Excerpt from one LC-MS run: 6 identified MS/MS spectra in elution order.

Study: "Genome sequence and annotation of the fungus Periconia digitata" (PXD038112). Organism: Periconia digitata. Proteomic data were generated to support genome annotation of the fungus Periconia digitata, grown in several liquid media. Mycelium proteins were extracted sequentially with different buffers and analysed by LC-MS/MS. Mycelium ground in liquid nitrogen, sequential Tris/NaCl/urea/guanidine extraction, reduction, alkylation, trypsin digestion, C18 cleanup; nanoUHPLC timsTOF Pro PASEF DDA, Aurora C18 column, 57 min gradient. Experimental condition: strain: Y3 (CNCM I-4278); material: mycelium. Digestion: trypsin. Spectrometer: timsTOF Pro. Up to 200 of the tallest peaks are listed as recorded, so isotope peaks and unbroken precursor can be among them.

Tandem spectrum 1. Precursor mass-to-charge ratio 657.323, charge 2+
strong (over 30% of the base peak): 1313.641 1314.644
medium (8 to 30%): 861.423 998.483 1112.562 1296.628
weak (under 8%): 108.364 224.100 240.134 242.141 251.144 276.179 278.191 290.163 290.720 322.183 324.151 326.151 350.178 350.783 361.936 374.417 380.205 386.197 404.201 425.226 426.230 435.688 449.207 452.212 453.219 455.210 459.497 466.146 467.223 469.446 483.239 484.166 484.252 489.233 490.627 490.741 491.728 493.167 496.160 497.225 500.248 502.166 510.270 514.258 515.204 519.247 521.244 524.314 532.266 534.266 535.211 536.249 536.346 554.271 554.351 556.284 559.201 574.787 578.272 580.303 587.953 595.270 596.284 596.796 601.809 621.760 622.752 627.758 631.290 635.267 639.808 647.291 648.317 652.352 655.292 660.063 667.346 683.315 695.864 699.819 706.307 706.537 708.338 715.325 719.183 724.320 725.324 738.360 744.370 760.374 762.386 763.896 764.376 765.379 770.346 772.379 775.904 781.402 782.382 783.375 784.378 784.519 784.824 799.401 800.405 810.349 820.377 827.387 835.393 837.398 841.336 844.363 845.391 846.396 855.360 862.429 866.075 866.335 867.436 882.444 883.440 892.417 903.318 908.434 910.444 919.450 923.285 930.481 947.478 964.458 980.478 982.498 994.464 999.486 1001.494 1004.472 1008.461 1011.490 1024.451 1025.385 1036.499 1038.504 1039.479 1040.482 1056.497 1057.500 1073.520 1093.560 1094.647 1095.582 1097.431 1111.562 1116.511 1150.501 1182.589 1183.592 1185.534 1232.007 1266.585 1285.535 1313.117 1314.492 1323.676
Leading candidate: MALHTLDQEQK
Match confidence: 99%
Monoisotopic mass: 1312.6445 Da
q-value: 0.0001
Protein: Pru domain-containing protein (PDIGIT_LOCUS1942, A0A9W4U5U0)
Residues: 304-314
Organism: Periconia digitata
Ion assignments: 322.183 internal ALH, 324.151 y5^2+, 386.197 y3-18, 425.226 a4, 426.230 a4 13C, 453.219 b4, 467.223 internal HTLD, 490.741 y8-18^2+, 514.258 y4-18, 532.266 y4, 554.271 b5, 556.284 y9^2+, 647.291 y5, 648.317 precursor-18^2+, 667.346 b6, 760.374 y6, 764.376 b7-18, 782.382 b7, 861.423 y7, 862.429 y7 13C, 882.444 a8, 892.417 b8-18, 910.444 b8, 980.478 y8-18, 998.483 y8, 999.486 y8 13C, 1039.479 b9, 1040.482 b9 13C, 1093.560 y9-18, 1111.562 y9, 1150.501 b10-17, 1182.589 y10, 1183.592 y10 13C, 1313.641 precursor, 1314.644 precursor 13C

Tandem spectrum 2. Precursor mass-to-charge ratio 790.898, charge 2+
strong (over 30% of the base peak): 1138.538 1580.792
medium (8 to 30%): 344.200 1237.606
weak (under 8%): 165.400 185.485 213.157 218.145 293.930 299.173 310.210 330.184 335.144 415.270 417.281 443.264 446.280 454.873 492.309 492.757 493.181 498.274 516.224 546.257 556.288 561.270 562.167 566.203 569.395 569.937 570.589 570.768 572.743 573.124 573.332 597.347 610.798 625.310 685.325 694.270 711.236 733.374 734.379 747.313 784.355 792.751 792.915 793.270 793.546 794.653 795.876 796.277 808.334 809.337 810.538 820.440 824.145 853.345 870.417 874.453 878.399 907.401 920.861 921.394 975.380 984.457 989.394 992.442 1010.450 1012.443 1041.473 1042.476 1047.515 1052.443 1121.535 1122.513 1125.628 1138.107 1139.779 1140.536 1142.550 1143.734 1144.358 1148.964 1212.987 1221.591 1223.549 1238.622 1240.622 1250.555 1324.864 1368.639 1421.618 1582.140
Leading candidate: LVMVPGGGHC[+57.0215]GANIAK
Match confidence: 90%
Monoisotopic mass: 1579.7963 Da
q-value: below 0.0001
Protein: Carboxylic ester hydrolase (PDIGIT_LOCUS9791, A0A9W4UKR8)
Residues: 442-457
Organism: Periconia digitata
Ion assignments: 213.157 b2, 218.145 y2, 330.184 internal VMV, 344.200 b3, 415.270 a4, 443.264 b4, 561.270 y12-17^2+, 573.332 y6, 597.347 b6, 610.798 y13-17^2+, 733.374 y7, 734.379 y7 13C, 870.417 y8, 984.457 y10, 1041.473 y11, 1042.476 y11 13C, 1138.538 y12, 1237.606 y13, 1250.555 b13, 1368.639 y14, 1580.792 precursor

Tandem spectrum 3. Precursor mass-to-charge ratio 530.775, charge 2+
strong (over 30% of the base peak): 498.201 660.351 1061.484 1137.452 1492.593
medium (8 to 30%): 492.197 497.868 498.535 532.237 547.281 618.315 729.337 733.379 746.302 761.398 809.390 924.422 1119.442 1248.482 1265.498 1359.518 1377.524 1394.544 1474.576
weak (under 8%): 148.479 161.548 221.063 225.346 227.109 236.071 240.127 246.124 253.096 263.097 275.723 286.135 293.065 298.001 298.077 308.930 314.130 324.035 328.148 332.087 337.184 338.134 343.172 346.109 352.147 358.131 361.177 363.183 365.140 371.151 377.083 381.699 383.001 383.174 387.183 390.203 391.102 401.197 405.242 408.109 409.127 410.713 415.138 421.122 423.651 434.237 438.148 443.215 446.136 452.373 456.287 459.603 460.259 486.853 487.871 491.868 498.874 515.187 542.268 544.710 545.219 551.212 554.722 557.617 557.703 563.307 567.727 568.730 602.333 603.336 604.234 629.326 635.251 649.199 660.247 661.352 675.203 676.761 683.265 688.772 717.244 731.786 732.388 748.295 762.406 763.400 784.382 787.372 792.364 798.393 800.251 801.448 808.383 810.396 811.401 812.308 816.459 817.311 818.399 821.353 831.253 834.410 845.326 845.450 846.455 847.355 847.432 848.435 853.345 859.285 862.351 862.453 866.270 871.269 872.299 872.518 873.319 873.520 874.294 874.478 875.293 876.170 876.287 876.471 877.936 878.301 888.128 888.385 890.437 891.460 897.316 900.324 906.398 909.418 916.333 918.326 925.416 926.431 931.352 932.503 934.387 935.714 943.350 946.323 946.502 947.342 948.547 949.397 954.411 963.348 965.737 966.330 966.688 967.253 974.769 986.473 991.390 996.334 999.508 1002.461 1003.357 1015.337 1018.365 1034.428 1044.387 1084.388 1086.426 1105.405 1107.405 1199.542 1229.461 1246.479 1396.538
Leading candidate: EGITPESLSK
Match confidence: 90%
Monoisotopic mass: 1059.5448 Da
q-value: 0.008
Protein: acetyl-CoA C-acyltransferase (PDIGIT_LOCUS3605, A0A9W4U690)
Residues: 283-292
Organism: Periconia digitata
Ion assignments: 401.197 b4, 563.307 y5, 660.351 y6, 661.352 y6 13C, 761.398 y7, 762.406 y7 13C, 809.390 b8-18, 810.396 b8-18 13C, 811.401 b8-18 13C2, 874.478 y8

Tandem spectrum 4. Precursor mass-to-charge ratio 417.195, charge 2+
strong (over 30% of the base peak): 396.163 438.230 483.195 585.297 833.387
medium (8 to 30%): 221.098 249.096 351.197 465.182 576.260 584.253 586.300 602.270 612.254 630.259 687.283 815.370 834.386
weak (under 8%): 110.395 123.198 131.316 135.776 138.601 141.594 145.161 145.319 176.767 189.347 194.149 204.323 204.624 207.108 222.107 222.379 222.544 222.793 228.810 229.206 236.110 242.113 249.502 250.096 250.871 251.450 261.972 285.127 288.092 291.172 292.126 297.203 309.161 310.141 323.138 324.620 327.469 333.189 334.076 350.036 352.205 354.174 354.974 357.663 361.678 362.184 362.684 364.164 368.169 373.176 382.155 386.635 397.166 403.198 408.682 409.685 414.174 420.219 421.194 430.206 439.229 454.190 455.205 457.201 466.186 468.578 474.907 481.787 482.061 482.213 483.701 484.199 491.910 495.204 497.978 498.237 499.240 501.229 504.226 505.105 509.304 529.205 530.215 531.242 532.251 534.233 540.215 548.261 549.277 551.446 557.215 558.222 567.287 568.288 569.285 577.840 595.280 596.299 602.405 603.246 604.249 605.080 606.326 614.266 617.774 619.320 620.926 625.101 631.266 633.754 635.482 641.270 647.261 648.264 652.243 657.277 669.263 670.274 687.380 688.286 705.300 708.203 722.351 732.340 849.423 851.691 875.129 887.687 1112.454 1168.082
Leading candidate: [-17.0265]-QHFSFGK
Match confidence: 99%
Monoisotopic mass: 832.3868 Da
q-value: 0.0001
Protein: PH domain-containing protein (PDIGIT_LOCUS1095, A0A9W4U303)
Residues: 487-493
Organism: Periconia digitata
Ion assignments: 221.098 a2, 249.096 b2, 292.126 internal SFG, 333.189 y3-18, 351.197 y3, 361.678 y6^2+, 368.169 a3, 396.163 b3, 397.166 b3 13C, 408.682 precursor-17^2+, 420.219 y4-18, 438.230 y4, 439.229 y4 13C, 465.182 b4-18, 466.186 b4-18 13C, 483.195 b4, 484.199 b4 13C, 567.287 y5-18, 568.288 y5-18 13C, 585.297 y5, 586.300 y5 13C, 602.270 a5, 612.254 b5-18, 630.259 b5, 631.266 b5 13C, 669.263 b6-18, 687.283 b6, 688.286 b6 13C, 722.351 y6, 833.387 precursor, 834.386 precursor 13C

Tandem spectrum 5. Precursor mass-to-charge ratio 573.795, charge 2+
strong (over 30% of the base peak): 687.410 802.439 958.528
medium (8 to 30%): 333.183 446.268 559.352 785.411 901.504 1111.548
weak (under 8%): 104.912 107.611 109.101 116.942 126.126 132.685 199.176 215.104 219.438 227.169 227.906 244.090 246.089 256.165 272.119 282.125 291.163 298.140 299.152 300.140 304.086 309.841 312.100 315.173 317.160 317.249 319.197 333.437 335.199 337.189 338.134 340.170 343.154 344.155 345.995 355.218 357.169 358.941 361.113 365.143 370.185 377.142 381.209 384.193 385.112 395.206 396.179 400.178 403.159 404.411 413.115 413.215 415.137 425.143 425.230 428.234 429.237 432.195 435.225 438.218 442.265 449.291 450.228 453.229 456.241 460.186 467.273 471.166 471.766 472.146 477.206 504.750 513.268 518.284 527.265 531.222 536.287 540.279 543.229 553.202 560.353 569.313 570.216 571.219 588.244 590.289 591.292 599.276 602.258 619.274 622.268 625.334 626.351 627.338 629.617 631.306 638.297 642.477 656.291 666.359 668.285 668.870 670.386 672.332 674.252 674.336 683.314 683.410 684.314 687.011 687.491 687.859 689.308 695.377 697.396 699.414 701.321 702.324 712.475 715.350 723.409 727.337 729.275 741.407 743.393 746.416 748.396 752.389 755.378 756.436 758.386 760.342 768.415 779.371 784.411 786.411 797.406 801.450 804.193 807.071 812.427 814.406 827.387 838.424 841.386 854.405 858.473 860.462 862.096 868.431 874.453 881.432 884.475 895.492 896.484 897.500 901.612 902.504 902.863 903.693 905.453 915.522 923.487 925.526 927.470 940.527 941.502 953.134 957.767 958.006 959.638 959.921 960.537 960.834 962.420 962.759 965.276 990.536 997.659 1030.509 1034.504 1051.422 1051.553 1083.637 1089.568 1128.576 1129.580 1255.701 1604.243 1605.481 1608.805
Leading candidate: GMGVDQIISAR
Match confidence: 99%
Monoisotopic mass: 1145.5863 Da
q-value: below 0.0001
Protein: FAD-binding PCMH-type domain-containing protein (PDIGIT_LOCUS3273, A0A9W4U6C0)
Residues: 175-185
Organism: Periconia digitata
Ion assignments: 244.090 internal DQ, 246.089 b3, 315.173 y3-18, 333.183 y3, 335.199 y6-18^2+, 400.178 internal GVDQ, 403.159 internal MGVD, 442.265 internal QIIS, 446.268 y4, 456.241 internal VDQI, 460.186 b5, 536.287 y10-18^2+, 559.352 y5, 560.353 y5 13C, 588.244 b6, 670.386 y6-17, 683.314 b7-18, 684.314 b7-18 13C, 687.410 y6, 701.321 b7, 702.324 b7 13C, 784.411 y7-18, 785.411 y7-17, 786.411 a8, 802.439 y7, 814.406 b8, 884.475 y8-17, 901.504 y8, 902.504 y8 13C, 940.527 y9-18, 941.502 y9-17, 958.528 y9, 1089.568 y10

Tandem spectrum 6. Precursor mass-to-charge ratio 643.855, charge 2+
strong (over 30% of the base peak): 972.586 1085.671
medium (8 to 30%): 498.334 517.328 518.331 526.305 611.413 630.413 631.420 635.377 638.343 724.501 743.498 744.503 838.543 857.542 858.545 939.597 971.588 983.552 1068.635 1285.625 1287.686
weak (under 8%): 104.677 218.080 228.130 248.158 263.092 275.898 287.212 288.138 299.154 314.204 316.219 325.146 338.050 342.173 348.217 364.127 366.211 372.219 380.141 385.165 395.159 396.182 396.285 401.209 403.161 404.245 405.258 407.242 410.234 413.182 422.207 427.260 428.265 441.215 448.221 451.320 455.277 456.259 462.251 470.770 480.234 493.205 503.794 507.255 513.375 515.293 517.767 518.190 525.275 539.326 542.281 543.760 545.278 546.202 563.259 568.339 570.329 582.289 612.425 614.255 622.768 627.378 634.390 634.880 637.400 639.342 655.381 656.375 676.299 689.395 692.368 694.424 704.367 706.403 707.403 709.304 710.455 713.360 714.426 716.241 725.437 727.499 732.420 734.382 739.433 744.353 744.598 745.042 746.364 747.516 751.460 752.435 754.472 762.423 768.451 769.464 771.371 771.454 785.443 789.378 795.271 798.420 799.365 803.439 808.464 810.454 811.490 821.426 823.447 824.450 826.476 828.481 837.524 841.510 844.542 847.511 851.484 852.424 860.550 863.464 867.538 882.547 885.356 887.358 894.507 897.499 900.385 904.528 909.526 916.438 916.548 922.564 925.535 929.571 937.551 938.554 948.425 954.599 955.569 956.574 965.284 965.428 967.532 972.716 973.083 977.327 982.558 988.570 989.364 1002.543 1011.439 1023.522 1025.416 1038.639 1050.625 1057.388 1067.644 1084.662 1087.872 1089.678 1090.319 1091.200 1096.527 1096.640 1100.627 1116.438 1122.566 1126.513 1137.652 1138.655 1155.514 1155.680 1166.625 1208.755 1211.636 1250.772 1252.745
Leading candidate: SMETNLLPLLR
Match confidence: 99%
Monoisotopic mass: 1285.7064 Da
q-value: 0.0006
Protein: NADP-dependent oxidoreductase domain-containing protein (PDIGIT_LOCUS2551, A0A9W4U441)
Residues: 178-188
Organism: Periconia digitata
Ion assignments: 498.334 y4, 526.305 y9-17^2+, 611.413 y5, 676.299 b6, 724.501 y6, 771.371 b7-18, 789.378 b7, 838.543 y7, 922.564 y8-17, 939.597 y8, 1050.625 y9-18, 1068.635 y9
Looks chimeric with: SLINNLIIGVTK (2+, m/z 642.89): 248.158 y2, 314.204 b3, 404.245 y4, 517.328 y5, 630.413 y6, 743.498 y7, 768.451 b7, 857.542 y8, 938.554 b9, 1084.662 y10